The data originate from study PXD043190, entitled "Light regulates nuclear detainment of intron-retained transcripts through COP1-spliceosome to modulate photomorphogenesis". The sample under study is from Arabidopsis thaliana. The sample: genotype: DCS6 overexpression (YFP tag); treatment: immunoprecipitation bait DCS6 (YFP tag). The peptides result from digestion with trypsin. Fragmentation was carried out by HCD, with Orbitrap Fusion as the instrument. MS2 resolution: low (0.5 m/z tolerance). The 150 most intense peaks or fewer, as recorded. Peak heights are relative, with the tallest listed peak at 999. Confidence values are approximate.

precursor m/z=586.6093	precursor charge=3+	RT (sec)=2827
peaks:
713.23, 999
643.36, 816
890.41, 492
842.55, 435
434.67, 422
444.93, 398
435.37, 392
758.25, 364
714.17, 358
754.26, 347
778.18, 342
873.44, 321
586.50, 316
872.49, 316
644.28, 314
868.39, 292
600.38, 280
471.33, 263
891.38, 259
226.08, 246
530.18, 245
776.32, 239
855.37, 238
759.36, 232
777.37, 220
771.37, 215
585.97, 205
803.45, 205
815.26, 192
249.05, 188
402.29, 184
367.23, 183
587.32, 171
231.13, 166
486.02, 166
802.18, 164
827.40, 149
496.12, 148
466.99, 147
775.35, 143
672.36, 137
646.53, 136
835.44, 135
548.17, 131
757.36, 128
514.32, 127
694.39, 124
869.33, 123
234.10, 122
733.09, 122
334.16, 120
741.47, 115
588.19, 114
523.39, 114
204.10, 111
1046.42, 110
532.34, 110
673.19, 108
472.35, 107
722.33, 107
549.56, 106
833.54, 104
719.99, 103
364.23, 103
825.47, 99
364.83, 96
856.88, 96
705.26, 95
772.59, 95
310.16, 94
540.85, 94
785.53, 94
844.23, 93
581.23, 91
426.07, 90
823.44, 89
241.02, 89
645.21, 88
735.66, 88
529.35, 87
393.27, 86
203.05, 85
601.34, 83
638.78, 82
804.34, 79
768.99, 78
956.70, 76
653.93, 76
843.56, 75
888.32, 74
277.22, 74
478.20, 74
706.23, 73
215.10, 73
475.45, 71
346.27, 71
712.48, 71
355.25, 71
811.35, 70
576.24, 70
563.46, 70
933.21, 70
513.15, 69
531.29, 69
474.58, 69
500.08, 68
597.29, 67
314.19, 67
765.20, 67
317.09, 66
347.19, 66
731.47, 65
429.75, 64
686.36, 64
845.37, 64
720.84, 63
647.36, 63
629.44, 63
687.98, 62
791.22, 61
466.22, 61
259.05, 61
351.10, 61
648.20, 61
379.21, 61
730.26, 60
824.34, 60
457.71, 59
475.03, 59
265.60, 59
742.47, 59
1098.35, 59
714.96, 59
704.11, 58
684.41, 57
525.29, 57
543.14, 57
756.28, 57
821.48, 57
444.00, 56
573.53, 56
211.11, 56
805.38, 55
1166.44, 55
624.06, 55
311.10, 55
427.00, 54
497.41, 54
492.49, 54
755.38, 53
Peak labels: 310.16 -> y2, 367.23 -> y3, 496.12 -> y4, 643.36 -> y5, 771.37 -> y6, 868.39 -> y7, 434.67 -> y7++, 741.47 -> y12++, 277.22 -> b2, 548.17 -> b4, 776.32 -> b6, 890.41 -> b7, 530.18 -> b4-H2O, 758.25 -> b6-H2O, 364.23 -> a3, 249.05 -> a2 or y4++, 549.56 -> y9++ or b9-H2O++, 644.28 -> y5 isotope, 759.36 -> b6-H2O isotope, 869.33 -> y7 isotope, 891.38 -> b7 isotope
Match: EFDRIDNPQFEGYK
Assignment confidence: 99%
Next best: none
Modifications: none
Theoretical neutral mass: 1756.8057 Da
Mass error: +0.2 ppm
Explained intensity: 25%
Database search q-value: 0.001
Measured neutral mass: 1756.806 Da
Order not shown by the fragments: E1-F2, D3-R4, I5-D6, Y13-K14